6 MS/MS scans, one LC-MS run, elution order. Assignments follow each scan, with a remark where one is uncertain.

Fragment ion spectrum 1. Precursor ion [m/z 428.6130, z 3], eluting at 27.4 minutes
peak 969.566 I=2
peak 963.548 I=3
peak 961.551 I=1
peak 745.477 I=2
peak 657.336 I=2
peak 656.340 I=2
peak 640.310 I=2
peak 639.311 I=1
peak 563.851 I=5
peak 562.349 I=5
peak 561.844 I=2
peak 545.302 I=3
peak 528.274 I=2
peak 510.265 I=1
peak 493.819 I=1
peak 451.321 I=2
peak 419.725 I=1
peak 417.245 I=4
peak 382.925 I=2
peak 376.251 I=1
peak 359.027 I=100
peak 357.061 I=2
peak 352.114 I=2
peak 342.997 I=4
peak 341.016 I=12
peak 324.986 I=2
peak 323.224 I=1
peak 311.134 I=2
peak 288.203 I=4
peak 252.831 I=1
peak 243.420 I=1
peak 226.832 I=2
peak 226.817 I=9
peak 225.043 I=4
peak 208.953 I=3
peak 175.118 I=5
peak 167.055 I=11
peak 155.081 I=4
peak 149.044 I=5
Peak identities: no assignments
Top candidate: unknown
Precursor neutral mass: 1282.817 Da

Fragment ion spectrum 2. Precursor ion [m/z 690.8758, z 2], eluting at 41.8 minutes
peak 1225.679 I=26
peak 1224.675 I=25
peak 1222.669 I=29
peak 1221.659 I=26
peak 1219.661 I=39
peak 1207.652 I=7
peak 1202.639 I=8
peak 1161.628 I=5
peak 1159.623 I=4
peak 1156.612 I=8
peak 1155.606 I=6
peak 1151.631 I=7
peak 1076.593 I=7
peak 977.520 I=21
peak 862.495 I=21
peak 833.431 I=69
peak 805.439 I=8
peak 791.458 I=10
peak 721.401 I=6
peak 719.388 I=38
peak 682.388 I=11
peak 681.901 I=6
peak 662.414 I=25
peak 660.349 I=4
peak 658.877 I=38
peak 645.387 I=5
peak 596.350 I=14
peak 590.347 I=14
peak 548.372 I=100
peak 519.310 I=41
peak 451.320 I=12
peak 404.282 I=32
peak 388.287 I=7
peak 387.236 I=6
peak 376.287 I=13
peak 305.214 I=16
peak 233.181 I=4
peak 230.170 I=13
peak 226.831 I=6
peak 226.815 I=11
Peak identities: no assignments
Top candidate: none found
Precursor neutral mass: 1379.737 Da
Several fragments fit a peptide of similar m/z: (+304.21)-VDAENPK(+304.21) (2+, m/z 690.90): y1 451.32, b2 519.31, y2 548.37, b3 590.35, y3 662.41, b4 719.39, y4 791.46, b5 833.43, y5 862.50, y6 977.52

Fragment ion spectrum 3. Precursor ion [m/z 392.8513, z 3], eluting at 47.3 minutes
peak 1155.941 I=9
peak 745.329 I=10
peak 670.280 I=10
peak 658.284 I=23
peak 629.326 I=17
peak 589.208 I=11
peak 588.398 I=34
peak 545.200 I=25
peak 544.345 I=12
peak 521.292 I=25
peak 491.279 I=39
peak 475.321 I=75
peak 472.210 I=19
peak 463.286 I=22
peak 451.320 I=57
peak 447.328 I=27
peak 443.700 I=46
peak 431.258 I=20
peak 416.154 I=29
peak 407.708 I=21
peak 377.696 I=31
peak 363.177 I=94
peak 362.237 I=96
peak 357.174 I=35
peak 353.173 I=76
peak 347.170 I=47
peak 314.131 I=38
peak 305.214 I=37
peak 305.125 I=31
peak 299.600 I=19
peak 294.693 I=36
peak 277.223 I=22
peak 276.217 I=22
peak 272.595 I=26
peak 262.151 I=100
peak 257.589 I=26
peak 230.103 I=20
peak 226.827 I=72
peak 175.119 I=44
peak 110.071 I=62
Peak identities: no assignments
Top candidate: no peptide assigned
Precursor neutral mass: 1175.532 Da

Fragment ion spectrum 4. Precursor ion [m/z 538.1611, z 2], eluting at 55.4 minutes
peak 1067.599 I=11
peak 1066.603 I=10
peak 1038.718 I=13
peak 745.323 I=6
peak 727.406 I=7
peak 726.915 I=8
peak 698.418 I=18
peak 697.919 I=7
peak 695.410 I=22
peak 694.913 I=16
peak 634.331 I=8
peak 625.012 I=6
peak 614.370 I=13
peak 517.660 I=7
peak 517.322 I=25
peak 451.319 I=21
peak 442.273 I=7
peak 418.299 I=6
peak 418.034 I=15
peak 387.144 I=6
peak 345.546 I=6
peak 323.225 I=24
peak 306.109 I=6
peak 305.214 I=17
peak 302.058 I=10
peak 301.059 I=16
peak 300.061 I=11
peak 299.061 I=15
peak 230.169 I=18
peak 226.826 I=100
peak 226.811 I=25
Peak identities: no assignments
Top candidate: none found
Precursor neutral mass: 1074.308 Da

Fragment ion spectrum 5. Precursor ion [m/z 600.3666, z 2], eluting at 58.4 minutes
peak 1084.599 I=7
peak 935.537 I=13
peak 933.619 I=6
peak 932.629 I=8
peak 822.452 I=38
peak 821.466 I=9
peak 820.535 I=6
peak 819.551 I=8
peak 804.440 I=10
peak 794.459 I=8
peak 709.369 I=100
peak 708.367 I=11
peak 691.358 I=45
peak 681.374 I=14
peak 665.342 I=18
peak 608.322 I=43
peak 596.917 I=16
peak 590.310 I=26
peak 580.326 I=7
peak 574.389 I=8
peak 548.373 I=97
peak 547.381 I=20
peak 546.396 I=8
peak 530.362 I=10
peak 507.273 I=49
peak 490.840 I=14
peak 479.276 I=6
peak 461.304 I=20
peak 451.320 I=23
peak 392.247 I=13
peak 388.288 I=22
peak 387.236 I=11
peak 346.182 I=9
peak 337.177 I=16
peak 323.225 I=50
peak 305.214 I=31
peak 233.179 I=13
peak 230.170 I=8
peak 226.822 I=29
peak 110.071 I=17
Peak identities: no assignments
Top candidate: none found
Precursor neutral mass: 1198.719 Da

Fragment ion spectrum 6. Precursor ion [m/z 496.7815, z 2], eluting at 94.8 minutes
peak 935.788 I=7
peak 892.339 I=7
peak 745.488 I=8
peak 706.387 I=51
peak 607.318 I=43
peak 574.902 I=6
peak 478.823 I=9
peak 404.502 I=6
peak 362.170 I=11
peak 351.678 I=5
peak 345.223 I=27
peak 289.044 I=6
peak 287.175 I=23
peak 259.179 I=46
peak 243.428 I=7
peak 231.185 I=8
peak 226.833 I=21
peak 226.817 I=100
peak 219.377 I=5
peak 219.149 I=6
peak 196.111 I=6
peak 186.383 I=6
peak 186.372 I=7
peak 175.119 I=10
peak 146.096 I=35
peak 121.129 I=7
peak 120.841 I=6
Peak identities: no assignments
Top candidate: no confident match
Precursor neutral mass: 991.548 Da

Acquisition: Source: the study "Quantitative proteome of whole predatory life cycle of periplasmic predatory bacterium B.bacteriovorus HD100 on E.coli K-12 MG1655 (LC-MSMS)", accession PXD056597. organism=Bdellovibrio bacteriovorus HD100. Conditions of this sample: strain: HD100 and K-12 MG1655; material: cell pellet; genotype: wild type; medium: Ca/HEPES buffer. Digestion: trypsin. What were the spectra measured on? Orbitrap Fusion Lumos.